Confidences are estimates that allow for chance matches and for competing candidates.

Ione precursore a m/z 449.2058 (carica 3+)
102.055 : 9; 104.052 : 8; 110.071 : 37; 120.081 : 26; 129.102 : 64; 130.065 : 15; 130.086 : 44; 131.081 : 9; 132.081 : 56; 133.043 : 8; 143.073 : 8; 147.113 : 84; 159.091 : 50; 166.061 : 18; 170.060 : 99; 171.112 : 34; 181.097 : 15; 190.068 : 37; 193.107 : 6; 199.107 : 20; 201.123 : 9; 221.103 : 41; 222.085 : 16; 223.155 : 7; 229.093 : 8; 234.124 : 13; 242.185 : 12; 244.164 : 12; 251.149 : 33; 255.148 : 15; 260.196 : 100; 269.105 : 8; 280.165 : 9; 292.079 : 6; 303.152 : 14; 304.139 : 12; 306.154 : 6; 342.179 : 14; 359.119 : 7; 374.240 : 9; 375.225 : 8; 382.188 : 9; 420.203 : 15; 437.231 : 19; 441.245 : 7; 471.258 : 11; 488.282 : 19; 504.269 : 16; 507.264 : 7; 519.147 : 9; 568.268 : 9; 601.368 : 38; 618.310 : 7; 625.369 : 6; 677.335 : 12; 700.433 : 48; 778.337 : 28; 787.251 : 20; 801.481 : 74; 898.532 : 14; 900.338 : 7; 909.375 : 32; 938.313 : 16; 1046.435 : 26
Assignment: WIHMC[+57.0215]NEDIK
ID confidence: 99%
PTMs: carbamidomethylation on C5
Calculated mass: 1344.5955 Da
Precursor error: +0.1 ppm
Explained intensity: 40%
Backbone bonds with an ion: 8 of 9
Neutral mass: 1344.596 Da
Order not fixed by the main ion series: W1-I2
Peaks accounted for:
y2	260.196
y1	147.113
y1-H2O	129.102
imm(W)	159.091
y1-NH3	130.086
imm(H)	110.071
y7	909.375
y6	778.337
y8	1046.435
b3	437.231
y4	504.269
y2-H2O	242.185
internal-IHM	382.188
imm(E)	102.055
internal-C[+57.0215]NED	519.147
b4	568.268
imm(C(cam))	133.043
y3	375.225
imm(M)	104.052
internal-NED	359.119
y5	618.310

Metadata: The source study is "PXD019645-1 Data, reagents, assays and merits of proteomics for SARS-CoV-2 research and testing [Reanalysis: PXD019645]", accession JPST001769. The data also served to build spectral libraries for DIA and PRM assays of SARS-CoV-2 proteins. Enzyme: trypsin. Which instrument? Orbitrap Fusion Lumos.